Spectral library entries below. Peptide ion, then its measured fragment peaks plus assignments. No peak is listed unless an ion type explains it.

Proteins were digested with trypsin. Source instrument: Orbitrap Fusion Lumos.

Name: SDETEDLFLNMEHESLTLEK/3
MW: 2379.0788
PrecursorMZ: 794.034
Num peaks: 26
102.055 334 E immonium
110.071 380 H immonium
120.080 460 F immonium
129.102 260 y1-H2O
130.086 217 y1-NH3
147.112 317 y1
175.071 539 a2
203.066 999 b2
258.144 140 y2-H2O
276.156 220 y2
304.112 161 a3
328.115 154 internal-DET-H2O
332.109 277 b3
346.125 317 internal-DET
358.163 192 internal-EDL
376.188 199 internal-DLF
389.241 175 y3
459.212 183 internal-TEDL
665.815 187 y11^2
690.407 271 y6
819.444 280 y7
909.961 139 y15^2
956.505 349 y8
1085.555 203 y9
1330.621 739 y11
1443.720 188 y12
P(correct): 99%

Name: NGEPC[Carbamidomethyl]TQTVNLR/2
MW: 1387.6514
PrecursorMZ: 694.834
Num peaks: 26
102.055 51 E immonium
133.042 24 C(cam) immonium
144.076 27 a2
155.044 22 b2-NH3
172.071 133 b2
175.119 49 y1
187.070 16 internal-GE
230.094 42 internal-PC[Carbamidomethyl]-CO
258.089 72 internal-PC[Carbamidomethyl]
284.088 61 b3-NH3
288.202 19 y2
301.113 163 b3
359.137 15 internal-PC[Carbamidomethyl]T
390.143 17 internal-C[Carbamidomethyl]TQ
402.246 37 y3
407.228 17 y7-H2O^2
501.314 31 y4
713.389 14 y6-NH3
730.418 91 y6
813.458 11 y7-H2O
814.442 11 y7-NH3
831.467 198 y7
991.497 133 y8
1070.537 83 y9-H2O
1071.526 15 y9-NH3
1088.550 999 y9
P(correct): 99%

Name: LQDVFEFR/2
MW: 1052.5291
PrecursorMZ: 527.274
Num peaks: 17
101.071 36 Q immonium
120.081 999 F immonium
158.092 27 y1-NH3
175.119 189 y1
225.123 50 b2-NH3
242.150 97 b2
244.092 37 internal-QD
322.187 85 y2
357.177 48 b3
451.227 36 y3
598.296 118 y4
697.365 128 y5
812.391 445 y6
922.441 42 y7-H2O
923.429 43 y7-NH3
924.432 49 y7-NH3 isotope
940.449 41 y7
P(correct): 99%

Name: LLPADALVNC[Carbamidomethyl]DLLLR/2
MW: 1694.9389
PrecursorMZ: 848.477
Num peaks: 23
141.102 155 internal-PA-CO
169.097 159 internal-PA
175.119 124 y1
199.180 198 a2
227.175 58 b2
284.123 572 internal-PAD
288.202 56 y2
300.154 61 internal-DAL
355.161 570 internal-PADA
401.288 60 y3
468.244 300 internal-PADAL
514.375 160 y4
567.315 68 internal-PADALV
735.392 83 y13^2
789.428 192 y6
886.450 81 y7-NH3
903.471 813 y7
1002.537 999 y8
1115.621 470 y9
1186.660 355 y10
1301.684 403 y11
1372.718 249 y12
1469.774 336 y13
P(correct): 99%

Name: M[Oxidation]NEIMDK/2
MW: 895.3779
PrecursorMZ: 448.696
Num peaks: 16
104.053 107 M immonium
129.102 400 y1-H2O
130.086 302 y1-NH3
147.113 527 y1
198.088 115 b2-CH4SO
244.130 146 y2-H2O
262.087 211 b2
262.139 762 y2
327.129 160 b3-CH4SO
374.101 81 b3-NH3
391.128 253 b3
393.180 999 y3
506.263 406 y4
617.294 110 y5-H2O
635.310 204 y5
749.349 175 y6
P(correct): 99%